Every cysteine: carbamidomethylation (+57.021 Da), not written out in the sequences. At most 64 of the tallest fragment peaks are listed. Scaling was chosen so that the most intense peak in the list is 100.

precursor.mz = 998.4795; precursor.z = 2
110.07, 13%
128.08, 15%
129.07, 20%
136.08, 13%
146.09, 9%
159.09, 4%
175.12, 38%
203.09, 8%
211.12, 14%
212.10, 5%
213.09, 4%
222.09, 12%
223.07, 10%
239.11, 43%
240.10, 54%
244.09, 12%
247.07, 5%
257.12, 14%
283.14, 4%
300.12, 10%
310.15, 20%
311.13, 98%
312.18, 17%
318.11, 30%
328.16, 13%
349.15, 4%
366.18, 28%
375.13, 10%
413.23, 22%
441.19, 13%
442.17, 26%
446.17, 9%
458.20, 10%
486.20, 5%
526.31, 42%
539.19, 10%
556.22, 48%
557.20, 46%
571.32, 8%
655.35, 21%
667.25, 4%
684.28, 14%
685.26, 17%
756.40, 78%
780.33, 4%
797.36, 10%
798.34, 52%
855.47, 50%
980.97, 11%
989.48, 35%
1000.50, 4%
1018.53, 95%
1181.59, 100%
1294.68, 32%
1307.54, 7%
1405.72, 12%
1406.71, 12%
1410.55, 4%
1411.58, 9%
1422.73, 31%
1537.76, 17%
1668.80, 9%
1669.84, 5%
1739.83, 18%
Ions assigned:
110.07: Imm-H
136.08: Imm-Y
175.12: y1
203.09: int. AM
239.11: b2-H2O
240.10: b2-NH3
244.09: int. DQ
247.07: int. MD
257.12: b2
310.15: b3-H2O
311.13: b3-NH3
312.18: y2
318.11: int. AMD
328.16: b3
375.13: int. MDQ
413.23: y3
441.19: b4-H2O
442.17: b4-NH3
446.17: int. QAMD
526.31: y4
556.22: b5-H2O
557.20: b5-NH3
655.35: y5
684.28: b6-H2O
685.26: b6-NH3
756.40: y6
797.36: b7-H2O
798.34: b7-NH3
855.47: y7
989.48: p-H2O^2
1018.53: y8
1181.59: y9
1294.68: y10
1405.72: y11-NH3
1406.71: y11-NH3 13C
1422.73: y11
1537.76: y12
1668.80: y13
1739.83: y14
ID: QQAMDQLYYVTELTHR (0.99)
PTMs: none | Calculated mass: 1994.9520 Da | Mass error: -3.8 ppm | Explained intensity: 84% | Observed mass: 1994.944 Da | Order taken from the database: none

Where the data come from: The sample is from Homo sapiens. Fragmentation mode: HCD.